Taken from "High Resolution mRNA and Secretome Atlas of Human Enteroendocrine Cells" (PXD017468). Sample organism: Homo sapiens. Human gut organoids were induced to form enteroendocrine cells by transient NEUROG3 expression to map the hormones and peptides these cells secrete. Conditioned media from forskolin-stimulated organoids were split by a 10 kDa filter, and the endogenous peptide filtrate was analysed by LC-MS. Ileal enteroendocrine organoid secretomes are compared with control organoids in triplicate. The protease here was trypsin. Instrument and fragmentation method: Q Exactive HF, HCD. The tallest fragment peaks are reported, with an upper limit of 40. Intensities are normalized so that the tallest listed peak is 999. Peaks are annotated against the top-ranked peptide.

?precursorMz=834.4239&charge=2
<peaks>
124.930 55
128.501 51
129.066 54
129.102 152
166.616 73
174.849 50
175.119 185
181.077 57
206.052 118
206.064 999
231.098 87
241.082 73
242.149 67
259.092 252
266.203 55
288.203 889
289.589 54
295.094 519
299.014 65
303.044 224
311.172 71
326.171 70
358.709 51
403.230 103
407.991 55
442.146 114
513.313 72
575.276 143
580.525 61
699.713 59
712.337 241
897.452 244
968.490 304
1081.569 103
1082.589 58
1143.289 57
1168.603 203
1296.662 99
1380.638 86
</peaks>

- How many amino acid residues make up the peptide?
  15 residues.

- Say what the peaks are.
  175.119: y1 +R | 288.203: y2 +L | 403.230: y3 +D | 575.276: y5 +GD | 712.337: y6 +H | 897.452: y8 +GK | 968.490: y9 +A | 1081.569: y10 +L | 1168.603: y11 +S | 1296.662: y12 +Q | 259.092: b2 +EE | 1380.638: b13 | 241.082: b2-H2O | 231.098: a2 | 129.066: internal AG | 242.149: internal LQ

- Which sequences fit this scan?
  {"EELQSLAGKHGDDLR": "99%"}

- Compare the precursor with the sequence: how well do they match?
  Error in ppm: +3.5 (calculated m/z 834.4210).

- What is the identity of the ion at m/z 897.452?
  m/z 897.452, ion y8, the last 8 residues (GKHGDDLR), charge 1+.

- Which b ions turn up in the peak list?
  b2 and b13.

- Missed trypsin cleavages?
  Yes; the enzyme missed 1, after K9.